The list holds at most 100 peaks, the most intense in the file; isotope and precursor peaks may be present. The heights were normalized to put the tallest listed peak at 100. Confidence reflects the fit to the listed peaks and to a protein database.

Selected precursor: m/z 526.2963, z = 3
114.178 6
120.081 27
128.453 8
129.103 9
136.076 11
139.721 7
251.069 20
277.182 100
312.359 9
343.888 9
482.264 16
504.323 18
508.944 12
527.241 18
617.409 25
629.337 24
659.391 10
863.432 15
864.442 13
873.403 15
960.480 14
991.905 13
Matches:
  KVLYLPSFFTYAK (confidence 90%)
Modified residues: none
Formula: C80H117N15O18
Error: -1.9 ppm
Share of listed intensity explained: 43%
Cleavages seen: 5 of 12
Protein: Mitochondrial carrier homolog 1 (MTCH1, Q9NZJ7)
Protein positions: 125-137
Taxon: Homo sapiens
Neutral mass: 1575.867 Da
Residues whose order the peaks leave open: K1-Y4, S7-F8, T10-K13
Peaks accounted for:
| m/z | ion |
|---|---|
| 120.081 | imm. F |
| 617.409 | b5 |
| 629.337 | y5 |
| 504.323 | b4 |
| 482.264 | y4 |
| 863.432 | y7 |
| 960.480 | y8 |
| 864.442 | y7+i |
| 136.076 | imm. Y |
| 129.103 | y1-H2O |

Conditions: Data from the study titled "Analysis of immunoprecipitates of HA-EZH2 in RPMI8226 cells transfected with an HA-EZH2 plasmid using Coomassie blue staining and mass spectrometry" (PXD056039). Sample origin: Homo sapiens. Conditions of this sample: strain: RPMI8226; material: myeloma cell line immunoprecipitate; genotype: transfected with HA-EZH2 plasmid; treatment: anti-HA immunoprecipitation (bait HA-EZH2); extract: anti-HA immunoprecipitate, SDS-PAGE gel band, trypsin digest. Digestion enzyme: trypsin. Fragment spectra were generated by HCD and measured on LTQ Orbitrap.